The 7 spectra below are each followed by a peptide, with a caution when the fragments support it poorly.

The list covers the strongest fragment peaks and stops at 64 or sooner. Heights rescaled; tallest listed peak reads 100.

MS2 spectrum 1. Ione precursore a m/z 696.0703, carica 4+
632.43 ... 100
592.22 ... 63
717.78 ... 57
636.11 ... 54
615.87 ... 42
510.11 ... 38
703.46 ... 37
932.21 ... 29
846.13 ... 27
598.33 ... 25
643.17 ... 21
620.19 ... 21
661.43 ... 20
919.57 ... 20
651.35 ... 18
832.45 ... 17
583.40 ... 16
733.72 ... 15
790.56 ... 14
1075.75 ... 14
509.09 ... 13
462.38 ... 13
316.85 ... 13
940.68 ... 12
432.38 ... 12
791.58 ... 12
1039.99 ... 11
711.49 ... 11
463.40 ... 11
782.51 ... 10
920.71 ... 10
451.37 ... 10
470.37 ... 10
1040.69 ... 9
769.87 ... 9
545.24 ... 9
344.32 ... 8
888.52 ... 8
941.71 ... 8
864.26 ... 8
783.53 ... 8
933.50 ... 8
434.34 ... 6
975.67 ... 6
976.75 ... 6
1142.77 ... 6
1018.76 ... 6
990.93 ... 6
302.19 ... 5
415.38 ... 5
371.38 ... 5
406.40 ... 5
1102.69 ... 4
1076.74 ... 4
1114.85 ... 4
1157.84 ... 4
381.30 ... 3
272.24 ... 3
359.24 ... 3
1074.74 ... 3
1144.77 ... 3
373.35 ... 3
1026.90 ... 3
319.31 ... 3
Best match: GGLKGSKSEDS[Phospho]ELPPQTASEAPSEGSR
Estimated confidence: 0.35
Next best: GGLKGS[Phospho]KSEDSELPPQTASEAPSEGSR 0.25; GGLKGSKS[Phospho]EDSELPPQTASEAPSEGSR 0.20; anything else 0.20
These differ only in where the modification sits.
Annotation (best match):
632.43 ... 100 y6
592.22 ... 63 ?
717.78 ... 57 b21^3
636.11 ... 54 b13-H3PO4^2
615.87 ... 42 ?
510.11 ... 38 ?
703.46 ... 37 y7
932.21 ... 29 b18^2
846.13 ... 27 b16^2
598.33 ... 25 b17^3
643.17 ... 21 ?
620.19 ... 21 ?
661.43 ... 20 ?
919.57 ... 20 y9
651.35 ... 18 ?
832.45 ... 17 y8
583.40 ... 16 ?
733.72 ... 15 b14^2
790.56 ... 14 y22^3
1075.75 ... 14 b21^2
509.09 ... 13 ?
462.38 ... 13 ?
316.85 ... 13 y6^2
940.68 ... 12 ?
432.38 ... 12 ?
791.58 ... 12 ?
1039.99 ... 11 b20^2
711.49 ... 11 ?
463.40 ... 11 ?
782.51 ... 10 ?
920.71 ... 10 y9 M+1
451.37 ... 10 ?
470.37 ... 10 ?
1040.69 ... 9 ?
769.87 ... 9 ?
545.24 ... 9 ?
344.32 ... 8 ?
888.52 ... 8 ?
941.71 ... 8 ?
864.26 ... 8 ?
783.53 ... 8 ?
933.50 ... 8 ?
434.34 ... 6 ?
975.67 ... 6 b19^2
976.75 ... 6 ?
1142.77 ... 6 ?
1018.76 ... 6 ?
990.93 ... 6 b20-H3PO4^2
302.19 ... 5 y3-NH3
415.38 ... 5 ?
371.38 ... 5 ?
406.40 ... 5 ?
1102.69 ... 4 ?
1076.74 ... 4 ?
1114.85 ... 4 ?
1157.84 ... 4 b12-H3PO4
381.30 ... 3 ?
272.24 ... 3 ?
359.24 ... 3 ?
1074.74 ... 3 ?
1144.77 ... 3 ?
373.35 ... 3 ?
1026.90 ... 3 b21-H3PO4^2
319.31 ... 3 y3

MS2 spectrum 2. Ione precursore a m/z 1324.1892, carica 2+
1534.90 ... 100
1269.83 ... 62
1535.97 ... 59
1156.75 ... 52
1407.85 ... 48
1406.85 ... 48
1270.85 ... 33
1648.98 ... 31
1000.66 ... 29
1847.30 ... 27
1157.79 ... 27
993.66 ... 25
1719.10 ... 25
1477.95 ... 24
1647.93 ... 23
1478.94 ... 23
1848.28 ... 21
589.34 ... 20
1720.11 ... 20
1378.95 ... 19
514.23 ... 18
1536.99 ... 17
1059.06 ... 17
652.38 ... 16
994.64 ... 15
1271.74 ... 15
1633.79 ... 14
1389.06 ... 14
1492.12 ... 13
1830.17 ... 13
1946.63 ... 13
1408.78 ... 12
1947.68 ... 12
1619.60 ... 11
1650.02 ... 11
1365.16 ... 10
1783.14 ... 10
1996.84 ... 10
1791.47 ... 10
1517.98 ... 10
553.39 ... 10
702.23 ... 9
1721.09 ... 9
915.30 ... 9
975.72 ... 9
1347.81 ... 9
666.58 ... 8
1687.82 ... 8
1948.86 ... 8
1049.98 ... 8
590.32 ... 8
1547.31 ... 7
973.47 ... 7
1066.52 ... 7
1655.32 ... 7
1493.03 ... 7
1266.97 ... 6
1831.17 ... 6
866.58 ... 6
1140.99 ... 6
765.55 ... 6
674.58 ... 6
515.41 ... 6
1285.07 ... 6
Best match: [Formyl]-STTTIGLVQALGAHLYQNVFAC[Carbamidomethyl]VR
Estimated confidence: 0.50
Next best: S[Formyl]TTTIGLVQALGAHLYQNVFAC[Carbamidomethyl]VR 0.15; ST[Formyl]TTIGLVQALGAHLYQNVFAC[Carbamidomethyl]VR 0.05; STT[Formyl]TIGLVQALGAHLYQNVFAC[Carbamidomethyl]VR 0.05; anything else 0.25
These differ only in where the modification sits.
Annotation (best match):
1534.90 ... 100 y13
1269.83 ... 62 y10
1535.97 ... 59 y13 M+1
1156.75 ... 52 y9
1407.85 ... 48 y11 M+1
1406.85 ... 48 y11
1270.85 ... 33 y10 M+1
1648.98 ... 31 ?
1000.66 ... 29 b10
1847.30 ... 27 y16
1157.79 ... 27 y9 M+1
993.66 ... 25 y8
1719.10 ... 25 y15
1477.95 ... 24 y12
1647.93 ... 23 y14
1478.94 ... 23 y12 M+1
1848.28 ... 21 y16 M+1
589.34 ... 20 b6
1720.11 ... 20 y15 M+1
1378.95 ... 19 b14
514.23 ... 18 b5-H2O
1536.99 ... 17 ?
1059.06 ... 17 y19^2
652.38 ... 16 y5
994.64 ... 15 y8 M+1
1271.74 ... 15 ?
1633.79 ... 14 ?
1389.06 ... 14 ?
1492.12 ... 13 b15
1830.17 ... 13 ?
1946.63 ... 13 ?
1408.78 ... 12 ?
1947.68 ... 12 ?
1619.60 ... 11 ?
1650.02 ... 11 ?
1365.16 ... 10 ?
1783.14 ... 10 b17
1996.84 ... 10 ?
1791.47 ... 10 ?
1517.98 ... 10 y13-NH3
553.39 ... 10 ?
702.23 ... 9 ?
1721.09 ... 9 ?
915.30 ... 9 ?
975.72 ... 9 y8-H2O
1347.81 ... 9 ?
666.58 ... 8 ?
1687.82 ... 8 ?
1948.86 ... 8 ?
1049.98 ... 8 ?
590.32 ... 8 b6 M+1
1547.31 ... 7 ?
973.47 ... 7 y17^2
1066.52 ... 7 ?
1655.32 ... 7 b16
1493.03 ... 7 b15 M+1
1266.97 ... 6 y23^2
1831.17 ... 6 ?
866.58 ... 6 ?
1140.99 ... 6 ?
765.55 ... 6 ?
674.58 ... 6 a7
515.41 ... 6 b5-H2O M+1
1285.07 ... 6 ?

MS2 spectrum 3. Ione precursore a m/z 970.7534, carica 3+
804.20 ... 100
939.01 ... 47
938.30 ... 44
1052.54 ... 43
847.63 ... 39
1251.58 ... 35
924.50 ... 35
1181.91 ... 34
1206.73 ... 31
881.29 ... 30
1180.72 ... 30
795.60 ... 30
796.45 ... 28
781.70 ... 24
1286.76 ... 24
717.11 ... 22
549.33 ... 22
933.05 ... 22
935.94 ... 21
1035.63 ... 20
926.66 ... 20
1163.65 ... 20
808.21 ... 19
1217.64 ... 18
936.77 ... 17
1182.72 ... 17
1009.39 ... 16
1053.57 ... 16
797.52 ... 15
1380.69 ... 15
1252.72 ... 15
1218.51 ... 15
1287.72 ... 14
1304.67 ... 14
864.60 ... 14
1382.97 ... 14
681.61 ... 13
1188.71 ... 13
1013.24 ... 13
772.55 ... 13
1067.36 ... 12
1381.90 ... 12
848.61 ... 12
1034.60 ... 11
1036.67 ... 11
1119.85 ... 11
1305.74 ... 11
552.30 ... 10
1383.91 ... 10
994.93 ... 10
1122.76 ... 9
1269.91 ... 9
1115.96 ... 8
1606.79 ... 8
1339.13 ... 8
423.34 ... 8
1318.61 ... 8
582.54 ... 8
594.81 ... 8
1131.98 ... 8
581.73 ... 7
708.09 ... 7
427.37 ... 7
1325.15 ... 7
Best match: S[Phospho]FGTRPLSSGFSPEEAQQQDEEFEK
Estimated confidence: 0.25
Next best: SFGTRPLS[Phospho]SGFSPEEAQQQDEEFEK 0.25; SFGTRPLSS[Phospho]GFSPEEAQQQDEEFEK 0.20; SFGT[Phospho]RPLSSGFSPEEAQQQDEEFEK 0.15; anything else 0.15
These differ only in where the modification sits.
Organism: Homo sapiens
Annotation (best match):
804.20 ... 100 y13^2
939.01 ... 47 ?
938.30 ... 44 prec-H3PO4^3
1052.54 ... 43 y8
847.63 ... 39 y14^2
1251.58 ... 35 y10
924.50 ... 35 y7
1181.91 ... 34 ?
1206.73 ... 31 b12-H3PO4
881.29 ... 30 b17-H3PO4^2
1180.72 ... 30 ?
795.60 ... 30 ?
796.45 ... 28 y6
781.70 ... 24 b15-H3PO4^2
1286.76 ... 24 ?
717.11 ... 22 b14-H3PO4^2
549.33 ... 22 ?
933.05 ... 22 ?
935.94 ... 21 ?
1035.63 ... 20 ?
926.66 ... 20 ?
1163.65 ... 20 y9-NH3
808.21 ... 19 ?
1217.64 ... 18 b11
936.77 ... 17 ?
1182.72 ... 17 ?
1009.39 ... 16 b19-H3PO4^2
1053.57 ... 16 ?
797.52 ... 15 y6 M+1
1380.69 ... 15 y11
1252.72 ... 15 y10 M+1
1218.51 ... 15 b11 M+1
1287.72 ... 14 ?
1304.67 ... 14 b12
864.60 ... 14 ?
1382.97 ... 14 b24^2
681.61 ... 13 ?
1188.71 ... 13 ?
1013.24 ... 13 ?
772.55 ... 13 ?
1067.36 ... 12 ?
1381.90 ... 12 ?
848.61 ... 12 ?
1034.60 ... 11 y8-H2O
1036.67 ... 11 ?
1119.85 ... 11 ?
1305.74 ... 11 b12 M+1
552.30 ... 10 y4
1383.91 ... 10 ?
994.93 ... 10 ?
1122.76 ... 9 ?
1269.91 ... 9 ?
1115.96 ... 8 b20^2
1606.79 ... 8 y13
1339.13 ... 8 ?
423.34 ... 8 y3
1318.61 ... 8 ?
582.54 ... 8 ?
594.81 ... 8 ?
1131.98 ... 8 ?
581.73 ... 7 ?
708.09 ... 7 ?
427.37 ... 7 ?
1325.15 ... 7 ?

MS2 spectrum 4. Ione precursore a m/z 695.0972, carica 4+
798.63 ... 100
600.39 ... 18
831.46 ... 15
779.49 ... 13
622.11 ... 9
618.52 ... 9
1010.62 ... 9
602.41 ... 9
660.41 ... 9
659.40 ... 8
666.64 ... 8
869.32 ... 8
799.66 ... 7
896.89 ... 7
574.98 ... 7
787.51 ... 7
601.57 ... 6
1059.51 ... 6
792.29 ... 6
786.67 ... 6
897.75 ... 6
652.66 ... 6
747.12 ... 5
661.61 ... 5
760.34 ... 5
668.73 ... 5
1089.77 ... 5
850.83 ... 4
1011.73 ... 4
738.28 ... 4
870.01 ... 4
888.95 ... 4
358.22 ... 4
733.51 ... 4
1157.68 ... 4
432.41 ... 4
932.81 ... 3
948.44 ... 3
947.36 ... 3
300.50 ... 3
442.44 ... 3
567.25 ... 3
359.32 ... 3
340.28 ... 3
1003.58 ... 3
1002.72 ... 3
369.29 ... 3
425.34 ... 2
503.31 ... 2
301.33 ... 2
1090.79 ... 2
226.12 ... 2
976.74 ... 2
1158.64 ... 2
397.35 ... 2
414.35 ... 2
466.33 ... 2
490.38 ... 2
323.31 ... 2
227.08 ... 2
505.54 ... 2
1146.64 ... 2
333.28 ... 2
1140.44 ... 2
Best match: N[Deamidated]GGGVGGGELDKKDQEPKPSPEPAAVSR
Estimated confidence: 0.70
Next best: NGGGVGGGELDKKDQ[Deamidated]EPKPSPEPAAVSR 0.15; anything else 0.15
These differ only in where the modification sits.
Organism: Homo sapiens
Annotation (best match):
798.63 ... 100 ?
600.39 ... 18 y6
831.46 ... 15 y24^3
779.49 ... 13 y22^3
622.11 ... 9 y17^3
618.52 ... 9 y12^2
1010.62 ... 9 y10
602.41 ... 9 ?
660.41 ... 9 y18^3
659.40 ... 8 ?
666.64 ... 8 ?
869.32 ... 8 ?
799.66 ... 7 ?
896.89 ... 7 ?
574.98 ... 7 ?
787.51 ... 7 ?
601.57 ... 6 y6 M+1
1059.51 ... 6 ?
792.29 ... 6 ?
786.67 ... 6 ?
897.75 ... 6 ?
652.66 ... 6 ?
747.12 ... 5 y14^2
661.61 ... 5 ?
760.34 ... 5 ?
668.73 ... 5 ?
1089.77 ... 5 b22^2
850.83 ... 4 ?
1011.73 ... 4 y10 M+1
738.28 ... 4 ?
870.01 ... 4 ?
888.95 ... 4 ?
358.22 ... 4 ?
733.51 ... 4 ?
1157.68 ... 4 ?
432.41 ... 4 y4
932.81 ... 3 ?
948.44 ... 3 ?
947.36 ... 3 ?
300.50 ... 3 ?
442.44 ... 3 ?
567.25 ... 3 ?
359.32 ... 3 ?
340.28 ... 3 ?
1003.58 ... 3 ?
1002.72 ... 3 ?
369.29 ... 3 b5-NH3
425.34 ... 2 b6-H2O
503.31 ... 2 y5
301.33 ... 2 ?
1090.79 ... 2 ?
226.12 ... 2 ?
976.74 ... 2 b20^2
1158.64 ... 2 ?
397.35 ... 2 ?
414.35 ... 2 ?
466.33 ... 2 ?
490.38 ... 2 ?
323.31 ... 2 ?
227.08 ... 2 ?
505.54 ... 2 ?
1146.64 ... 2 ?
333.28 ... 2 ?
1140.44 ... 2 ?

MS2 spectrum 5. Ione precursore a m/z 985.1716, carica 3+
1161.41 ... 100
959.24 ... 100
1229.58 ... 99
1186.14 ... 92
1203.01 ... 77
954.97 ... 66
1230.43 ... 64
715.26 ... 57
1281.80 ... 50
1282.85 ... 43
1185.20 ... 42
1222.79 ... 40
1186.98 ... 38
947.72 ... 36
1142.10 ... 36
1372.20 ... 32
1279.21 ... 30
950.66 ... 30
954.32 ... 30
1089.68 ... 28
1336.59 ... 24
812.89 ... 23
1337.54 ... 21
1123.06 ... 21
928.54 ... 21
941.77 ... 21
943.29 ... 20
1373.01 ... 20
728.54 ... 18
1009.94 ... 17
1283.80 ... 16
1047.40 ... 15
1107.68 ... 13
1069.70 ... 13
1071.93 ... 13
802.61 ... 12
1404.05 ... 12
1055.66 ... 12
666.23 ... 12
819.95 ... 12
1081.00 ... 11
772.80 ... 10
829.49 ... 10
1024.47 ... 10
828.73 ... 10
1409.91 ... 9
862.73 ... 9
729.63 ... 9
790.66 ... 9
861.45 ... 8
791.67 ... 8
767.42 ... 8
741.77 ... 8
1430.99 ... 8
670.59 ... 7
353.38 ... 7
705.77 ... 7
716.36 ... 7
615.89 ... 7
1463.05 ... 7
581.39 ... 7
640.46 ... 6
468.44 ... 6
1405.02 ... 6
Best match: LPADVSPIN[Deamidated]YSLC[Carbamidomethyl]LKPDLLDFTFEGK
Estimated confidence: 0.90
Precursor mass error: +3.4 ppm
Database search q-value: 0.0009
Organism: Homo sapiens
Annotation:
1161.41 ... 100 ?
959.24 ... 100 ?
1229.58 ... 99 y21^2
1186.14 ... 92 y20^2
1203.01 ... 77 ?
954.97 ... 66 ?
1230.43 ... 64 ?
715.26 ... 57 ?
1281.80 ... 50 y11
1282.85 ... 43 y11 M+1
1185.20 ... 42 ?
1222.79 ... 40 ?
1186.98 ... 38 ?
947.72 ... 36 y25^3
1142.10 ... 36 ?
1372.20 ... 32 y24^2
1279.21 ... 30 y22^2
950.66 ... 30 ?
954.32 ... 30 ?
1089.68 ... 28 ?
1336.59 ... 24 y23^2
812.89 ... 23 ?
1337.54 ... 21 ?
1123.06 ... 21 ?
928.54 ... 21 ?
941.77 ... 21 ?
943.29 ... 20 b17^2
1373.01 ... 20 ?
728.54 ... 18 y6
1009.94 ... 17 ?
1283.80 ... 16 ?
1047.40 ... 15 b19-H2O^2 or b19-NH3^2
1107.68 ... 13 ?
1069.70 ... 13 y9
1071.93 ... 13 ?
802.61 ... 12 ?
1404.05 ... 12 b25^2
1055.66 ... 12 ?
666.23 ... 12 ?
819.95 ... 12 ?
1081.00 ... 11 y18^2
772.80 ... 10 b14^2
829.49 ... 10 ?
1024.47 ... 10 ?
828.73 ... 10 ?
1409.91 ... 9 y12
862.73 ... 9 ?
729.63 ... 9 y6 M+1
790.66 ... 9 ?
861.45 ... 8 ?
791.67 ... 8 ?
767.42 ... 8 ?
741.77 ... 8 ?
1430.99 ... 8 ?
670.59 ... 7 ?
353.38 ... 7 ?
705.77 ... 7 y12^2
716.36 ... 7 ?
615.89 ... 7 ?
1463.05 ... 7 ?
581.39 ... 7 y5
640.46 ... 6 ?
468.44 ... 6 ?
1405.02 ... 6 ?

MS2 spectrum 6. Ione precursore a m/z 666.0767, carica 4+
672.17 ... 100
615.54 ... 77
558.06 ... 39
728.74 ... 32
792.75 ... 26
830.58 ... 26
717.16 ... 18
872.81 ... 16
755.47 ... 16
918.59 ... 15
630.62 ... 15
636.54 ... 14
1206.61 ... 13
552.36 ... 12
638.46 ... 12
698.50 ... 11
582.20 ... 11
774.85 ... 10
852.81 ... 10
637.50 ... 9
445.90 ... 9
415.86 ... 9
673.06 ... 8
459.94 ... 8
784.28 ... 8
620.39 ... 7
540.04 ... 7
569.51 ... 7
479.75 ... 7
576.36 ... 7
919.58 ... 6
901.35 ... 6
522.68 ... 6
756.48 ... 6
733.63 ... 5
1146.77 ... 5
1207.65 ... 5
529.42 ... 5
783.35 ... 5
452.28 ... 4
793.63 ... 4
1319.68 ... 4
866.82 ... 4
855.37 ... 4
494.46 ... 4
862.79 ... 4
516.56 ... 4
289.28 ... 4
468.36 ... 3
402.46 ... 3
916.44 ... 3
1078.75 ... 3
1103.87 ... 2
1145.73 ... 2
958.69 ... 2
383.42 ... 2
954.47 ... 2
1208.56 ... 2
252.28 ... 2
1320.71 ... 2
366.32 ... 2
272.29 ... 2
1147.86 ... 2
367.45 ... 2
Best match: NPNGWWYC[Carbamidomethyl]QILDGVKPFKGWVP
Estimated confidence: 0.90
Precursor mass error: -8.3 ppm
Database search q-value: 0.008
Organism: Homo sapiens
Termini: one end was not made by the enzyme
Annotation:
672.17 ... 100 y12^2
615.54 ... 77 y11^2
558.06 ... 39 y10^2
728.74 ... 32 y13^2
792.75 ... 26 y14^2
830.58 ... 26 y7
717.16 ... 18 b11^2
872.81 ... 16 y15^2
755.47 ... 16 b6
918.59 ... 15 b7
630.62 ... 15 y16-H2O^3
636.54 ... 14 y16^3
1206.61 ... 13 b9
552.36 ... 12 b5-NH3
638.46 ... 12 ?
698.50 ... 11 y17^3
582.20 ... 11 y15^3
774.85 ... 10 ?
852.81 ... 10 b14^2
637.50 ... 9 ?
445.90 ... 9 ?
415.86 ... 9 y7^2
673.06 ... 8 ?
459.94 ... 8 ?
784.28 ... 8 ?
620.39 ... 7 ?
540.04 ... 7 ?
569.51 ... 7 ?
479.75 ... 7 ?
576.36 ... 7 ?
919.58 ... 6 b7 M+1
901.35 ... 6 ?
522.68 ... 6 ?
756.48 ... 6 b6 M+1
733.63 ... 5 y6
1146.77 ... 5 ?
1207.65 ... 5 b9 M+1
529.42 ... 5 y9^2
783.35 ... 5 ?
452.28 ... 4 ?
793.63 ... 4 ?
1319.68 ... 4 b10
866.82 ... 4 ?
855.37 ... 4 ?
494.46 ... 4 ?
862.79 ... 4 ?
516.56 ... 4 ?
289.28 ... 4 ?
468.36 ... 3 ?
402.46 ... 3 ?
916.44 ... 3 ?
1078.75 ... 3 ?
1103.87 ... 2 ?
1145.73 ... 2 ?
958.69 ... 2 y8
383.42 ... 2 ?
954.47 ... 2 ?
1208.56 ... 2 ?
252.28 ... 2 ?
1320.71 ... 2 b10 M+1
366.32 ... 2 ?
272.29 ... 2 ?
1147.86 ... 2 ?
367.45 ... 2 ?

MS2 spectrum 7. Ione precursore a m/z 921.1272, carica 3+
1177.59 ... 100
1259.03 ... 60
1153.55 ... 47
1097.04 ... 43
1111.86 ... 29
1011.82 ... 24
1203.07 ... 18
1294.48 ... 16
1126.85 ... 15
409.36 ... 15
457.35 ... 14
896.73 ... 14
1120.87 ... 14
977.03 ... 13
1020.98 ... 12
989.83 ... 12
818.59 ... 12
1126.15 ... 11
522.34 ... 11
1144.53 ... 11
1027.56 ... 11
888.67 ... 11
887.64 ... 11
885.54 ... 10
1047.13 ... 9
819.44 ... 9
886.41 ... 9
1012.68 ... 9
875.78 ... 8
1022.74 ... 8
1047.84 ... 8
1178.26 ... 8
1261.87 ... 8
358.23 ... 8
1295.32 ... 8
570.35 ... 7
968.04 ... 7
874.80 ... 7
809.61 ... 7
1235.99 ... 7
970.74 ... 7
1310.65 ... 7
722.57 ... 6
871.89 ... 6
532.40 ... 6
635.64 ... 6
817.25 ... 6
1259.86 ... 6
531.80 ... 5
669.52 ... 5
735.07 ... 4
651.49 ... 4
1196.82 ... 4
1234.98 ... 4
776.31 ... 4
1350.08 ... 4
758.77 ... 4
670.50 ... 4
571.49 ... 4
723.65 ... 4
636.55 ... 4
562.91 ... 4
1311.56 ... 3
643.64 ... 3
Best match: [Acetyl]-DAEVIVDWRPLDDALDSSSILYAR
Estimated confidence: 0.85
Next best: anything else 0.15
Precursor mass error: -0.3 ppm
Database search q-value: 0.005
Organism: Homo sapiens
Annotation:
1177.59 ... 100 ?
1259.03 ... 60 b22^2
1153.55 ... 47 y20^2
1097.04 ... 43 y19^2
1111.86 ... 29 b20-H2O^2
1011.82 ... 24 y9 or b18-H2O^2
1203.07 ... 18 y21^2
1294.48 ... 16 b23^2
1126.85 ... 15 b9
409.36 ... 15 y3
457.35 ... 14 b4
896.73 ... 14 y8 or y16^2
1120.87 ... 14 b20^2
977.03 ... 13 b17^2
1020.98 ... 12 ?
989.83 ... 12 y17^2
818.59 ... 12 y15^2
1126.15 ... 11 ?
522.34 ... 11 y4
1144.53 ... 11 ?
1027.56 ... 11 ?
888.67 ... 11 ?
887.64 ... 11 y16-H2O^2
885.54 ... 10 ?
1047.13 ... 9 y18^2
819.44 ... 9 ?
886.41 ... 9 ?
1012.68 ... 9 ?
875.78 ... 8 ?
1022.74 ... 8 ?
1047.84 ... 8 ?
1178.26 ... 8 ?
1261.87 ... 8 ?
358.23 ... 8 b3
1295.32 ... 8 ?
570.35 ... 7 b5
968.04 ... 7 ?
874.80 ... 7 ?
809.61 ... 7 y7
1235.99 ... 7 ?
970.74 ... 7 b8
1310.65 ... 7 y12
722.57 ... 6 y6
871.89 ... 6 ?
532.40 ... 6 ?
635.64 ... 6 y5
817.25 ... 6 ?
1259.86 ... 6 ?
531.80 ... 5 ?
669.52 ... 5 b6
735.07 ... 4 ?
651.49 ... 4 b6-H2O
1196.82 ... 4 ?
1234.98 ... 4 ?
776.31 ... 4 ?
1350.08 ... 4 ?
758.77 ... 4 ?
670.50 ... 4 ?
571.49 ... 4 ?
723.65 ... 4 y6 M+1
636.55 ... 4 ?
562.91 ... 4 y10^2
1311.56 ... 3 y12 M+1
643.64 ... 3 ?

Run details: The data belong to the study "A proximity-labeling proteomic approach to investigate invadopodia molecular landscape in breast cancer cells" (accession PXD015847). Sample organism: Homo sapiens. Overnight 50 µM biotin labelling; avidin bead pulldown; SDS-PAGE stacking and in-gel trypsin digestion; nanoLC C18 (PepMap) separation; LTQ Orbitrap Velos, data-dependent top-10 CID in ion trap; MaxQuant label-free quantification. enzyme=trypsin. The mass spectrometer used for acquisition was LTQ Orbitrap Velos. Fragment tolerance: 0.5 m/z.